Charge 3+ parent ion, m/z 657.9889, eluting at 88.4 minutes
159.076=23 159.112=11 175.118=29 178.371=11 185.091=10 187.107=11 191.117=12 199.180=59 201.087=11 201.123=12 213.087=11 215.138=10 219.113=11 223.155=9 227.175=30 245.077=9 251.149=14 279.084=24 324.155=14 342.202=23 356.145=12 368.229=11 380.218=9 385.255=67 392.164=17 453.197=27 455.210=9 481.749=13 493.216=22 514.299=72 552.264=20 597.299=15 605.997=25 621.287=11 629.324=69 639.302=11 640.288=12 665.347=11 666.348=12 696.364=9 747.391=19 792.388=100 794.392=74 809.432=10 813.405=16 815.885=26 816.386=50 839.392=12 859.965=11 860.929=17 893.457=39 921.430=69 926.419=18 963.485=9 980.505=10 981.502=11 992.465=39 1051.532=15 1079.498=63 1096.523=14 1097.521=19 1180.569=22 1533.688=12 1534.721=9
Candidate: LLDPPEEVSAEYDEPLR, confident, 99%
PTMs: none | Mass error: -1.2 ppm | Bonds covered: 13 of 16
Peak assignments: 159.076 -> SA internal; 159.112 -> VS-CO internal; 175.118 -> y(1); 185.091 -> DP-CO internal; 187.107 -> VS internal; 199.180 -> a(2); 201.087 -> AE internal; 213.087 -> DP internal; 227.175 -> b(2); 245.077 -> DE internal; 324.155 -> PPE internal; 342.202 -> b(3); 356.145 -> PEE internal; 368.229 -> y(3)-NH3; 385.255 -> y(3); 453.197 -> PPEE internal; 455.210 -> PEEV internal; 514.299 -> y(4); 552.264 -> PPEEV internal; 629.324 -> y(5); 639.302 -> PPEEVS internal; 665.347 -> b(6); 792.388 -> y(6); 794.392 -> b(7); 815.885 -> y(14)++; 816.386 -> y(14)++ isotope; 893.457 -> b(8); 921.430 -> y(7); 980.505 -> b(9); 981.502 -> b(9) isotope; 992.465 -> y(8); 1051.532 -> b(10); 1079.498 -> y(9); 1180.569 -> b(11); 1533.688 -> y(13)

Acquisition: This one is from Arabidopsis thaliana. enzyme=trypsin.